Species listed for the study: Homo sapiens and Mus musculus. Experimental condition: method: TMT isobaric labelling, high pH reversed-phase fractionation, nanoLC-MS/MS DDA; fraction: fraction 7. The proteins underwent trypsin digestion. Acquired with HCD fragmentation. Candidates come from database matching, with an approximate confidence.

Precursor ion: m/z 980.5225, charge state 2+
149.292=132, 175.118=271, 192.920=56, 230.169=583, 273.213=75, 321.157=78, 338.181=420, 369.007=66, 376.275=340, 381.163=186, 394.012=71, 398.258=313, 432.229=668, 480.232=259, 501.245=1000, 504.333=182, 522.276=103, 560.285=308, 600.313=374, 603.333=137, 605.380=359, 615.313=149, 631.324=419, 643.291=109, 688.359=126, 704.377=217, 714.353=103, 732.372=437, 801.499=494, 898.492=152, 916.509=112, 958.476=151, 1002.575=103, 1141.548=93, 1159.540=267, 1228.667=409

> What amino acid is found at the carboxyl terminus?
K = lysine.

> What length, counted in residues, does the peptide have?
Its length is 14 residues.

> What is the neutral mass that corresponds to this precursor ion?
By the relation M = (m/z − 1.00728) × 2, M is 1959.030 Da.

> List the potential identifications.
[TMT6plex]-SDQATPESNPVTQK[TMT6plex] (0.99)

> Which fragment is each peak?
{"376.275": "y(1)", "504.333": "y(2)", "605.380": "y(3)", "801.499": "y(5)", "1002.575": "y(7)", "1228.667": "y(9)", "432.229": "b(2)", "560.285": "b(3)", "631.324": "b(4)", "732.372": "b(5)", "1159.540": "b(9)", "603.333": "a(4)", "704.377": "a(5)", "230.169": "tag ion"}